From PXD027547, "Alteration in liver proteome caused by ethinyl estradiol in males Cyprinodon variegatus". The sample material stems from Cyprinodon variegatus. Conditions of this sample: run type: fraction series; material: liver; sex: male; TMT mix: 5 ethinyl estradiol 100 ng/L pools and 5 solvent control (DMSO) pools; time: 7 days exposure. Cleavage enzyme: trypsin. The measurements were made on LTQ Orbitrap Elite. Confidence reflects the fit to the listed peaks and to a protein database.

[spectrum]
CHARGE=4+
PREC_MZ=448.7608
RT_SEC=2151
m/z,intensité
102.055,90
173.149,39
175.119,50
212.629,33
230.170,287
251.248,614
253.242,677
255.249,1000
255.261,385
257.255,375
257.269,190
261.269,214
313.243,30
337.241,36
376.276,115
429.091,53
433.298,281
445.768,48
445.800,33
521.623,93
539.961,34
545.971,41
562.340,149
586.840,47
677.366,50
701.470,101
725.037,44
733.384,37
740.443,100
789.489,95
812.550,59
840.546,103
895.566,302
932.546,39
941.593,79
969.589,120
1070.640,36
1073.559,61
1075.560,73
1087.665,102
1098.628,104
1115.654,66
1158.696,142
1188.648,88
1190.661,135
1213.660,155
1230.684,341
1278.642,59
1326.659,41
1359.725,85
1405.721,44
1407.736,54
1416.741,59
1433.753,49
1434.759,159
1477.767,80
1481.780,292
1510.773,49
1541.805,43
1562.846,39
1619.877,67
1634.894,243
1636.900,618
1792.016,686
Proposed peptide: [TMT6plex]-NK[TMT6plex]REEDEGK[TMT6plex]
P(correct): 0.99
Runners-up: -
Theoretical neutral mass: 1791.0095 Da; Intensity explained: 29%; Bonds covered: 5 of 8; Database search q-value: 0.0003; Source protein: Sodium/potassium-transporting ATPase subunit beta (A0A3Q2DP49); Location: 215-223; Taxon: Cyprinodon variegatus; Neutral mass: 1791.014 Da
Annotated peaks:
* 1792.016 = prec
* 1230.684 = b6
* 230.170 = whole tag
* 433.298 = y2
* 1213.660 = b6-17
* 562.340 = y3
* 969.589 = b4-17
* 376.276 = y1
* 1098.628 = b5-17
* 840.546 = b3-17
* 1087.665 = a5
* 701.470 = b2
* 102.055 = immonium E
* 1359.725 = b7
* 1115.654 = b5
* 1416.741 = b8
* 677.366 = y4